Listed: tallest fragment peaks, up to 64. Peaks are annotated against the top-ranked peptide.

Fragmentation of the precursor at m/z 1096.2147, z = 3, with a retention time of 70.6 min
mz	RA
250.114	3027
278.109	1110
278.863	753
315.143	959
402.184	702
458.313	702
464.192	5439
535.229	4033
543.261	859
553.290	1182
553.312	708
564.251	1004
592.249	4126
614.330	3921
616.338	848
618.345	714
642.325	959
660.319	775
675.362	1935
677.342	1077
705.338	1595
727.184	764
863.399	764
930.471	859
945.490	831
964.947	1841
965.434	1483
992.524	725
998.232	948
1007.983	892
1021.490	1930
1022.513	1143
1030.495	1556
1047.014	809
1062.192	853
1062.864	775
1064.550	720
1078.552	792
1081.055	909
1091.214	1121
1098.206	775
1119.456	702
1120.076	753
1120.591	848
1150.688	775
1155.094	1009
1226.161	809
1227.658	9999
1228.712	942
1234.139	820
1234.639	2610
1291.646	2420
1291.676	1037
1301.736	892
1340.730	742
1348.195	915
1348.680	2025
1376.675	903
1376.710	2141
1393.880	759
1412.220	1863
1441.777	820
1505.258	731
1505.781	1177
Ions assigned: y11 = 1227.658 | b3 = 464.192 | b5 = 592.249 | b4 = 535.229 | y11 2+ = 614.330 | a2 = 250.114 | y24 2+ = 1291.646 | y26 2+ = 1376.710 | y6 = 675.362 | b19-H2O 2+ = 1021.490 | y27 2+ = 1412.220 | b18-H2O 2+ = 964.947 | b6 = 705.338 | b19 2+ = 1030.495 | b18-NH3 2+ = 965.434 | b2 = 278.109 | a6 = 677.342 | y21 2+ = 1155.094 | y25 2+ = 1348.195 | y17-H2O 2+ = 945.490 | y23 2+ = 1234.139 | y13 = 1441.777 | y12 = 1340.730 | y28 2+ = 1505.258 | y5 = 618.345 | y4 = 458.313
Possible peptides:
1) (cam)-GYWAGLDASAQTTSHELTIPNDLIGC(cam)IIGR, toss-up, 40%
Measured neutral mass: 3285.622 Da

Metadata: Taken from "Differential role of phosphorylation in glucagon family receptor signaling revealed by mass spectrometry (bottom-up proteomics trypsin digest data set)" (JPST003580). Sample organism: Homo sapiens. Sample details: strain: FreeStyle 293-F; material: cells; treatment: biotinylated GCGR antagonist; dose: 1 µM; time: 10 min. Proteins were subjected to digestion with trypsin.